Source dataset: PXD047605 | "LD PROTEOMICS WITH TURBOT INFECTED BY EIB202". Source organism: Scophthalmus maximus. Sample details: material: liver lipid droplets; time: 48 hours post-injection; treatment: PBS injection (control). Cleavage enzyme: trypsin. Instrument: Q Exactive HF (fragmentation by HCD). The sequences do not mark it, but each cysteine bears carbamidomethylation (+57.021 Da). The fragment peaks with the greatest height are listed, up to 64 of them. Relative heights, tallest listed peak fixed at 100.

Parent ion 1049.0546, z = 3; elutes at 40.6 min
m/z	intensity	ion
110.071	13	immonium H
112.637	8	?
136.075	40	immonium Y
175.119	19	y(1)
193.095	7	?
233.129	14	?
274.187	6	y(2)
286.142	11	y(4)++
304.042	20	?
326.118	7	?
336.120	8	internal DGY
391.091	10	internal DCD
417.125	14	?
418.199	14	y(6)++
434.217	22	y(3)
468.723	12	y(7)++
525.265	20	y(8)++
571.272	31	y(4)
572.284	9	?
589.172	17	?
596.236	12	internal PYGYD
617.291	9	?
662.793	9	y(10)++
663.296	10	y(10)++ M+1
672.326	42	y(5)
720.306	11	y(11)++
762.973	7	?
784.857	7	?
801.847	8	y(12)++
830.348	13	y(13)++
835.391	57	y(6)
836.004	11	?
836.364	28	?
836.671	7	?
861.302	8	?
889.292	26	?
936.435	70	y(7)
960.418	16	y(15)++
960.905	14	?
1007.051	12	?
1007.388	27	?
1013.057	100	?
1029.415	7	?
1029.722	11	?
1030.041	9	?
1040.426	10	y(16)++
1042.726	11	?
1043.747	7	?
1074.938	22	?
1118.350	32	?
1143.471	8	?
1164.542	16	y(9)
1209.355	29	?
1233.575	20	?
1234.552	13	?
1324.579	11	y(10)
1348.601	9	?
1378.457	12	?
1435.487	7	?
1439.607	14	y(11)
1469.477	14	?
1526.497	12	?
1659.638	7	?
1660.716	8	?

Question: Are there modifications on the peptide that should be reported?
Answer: No, none to report.

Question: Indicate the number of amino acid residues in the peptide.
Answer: Residues: 24.

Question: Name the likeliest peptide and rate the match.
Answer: {"CCLDGYHCCPYGYDCDLTYTHCVR": "high, 90%"}

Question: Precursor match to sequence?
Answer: m/z (calc) = 1049.0657; error = -10.5 ppm.

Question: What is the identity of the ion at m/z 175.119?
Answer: m/z 175.119, ion y(1), the last residue (R), charge 1+.

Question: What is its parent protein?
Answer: Putative serine/threonine-protein phosphatase 6 regulatory ankyrin repeat subunit A-like (SMAX5B_009638, A0A2U9D4D7), residues 371 to 394 (shared; other genes: 2).

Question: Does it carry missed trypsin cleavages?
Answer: None were missed.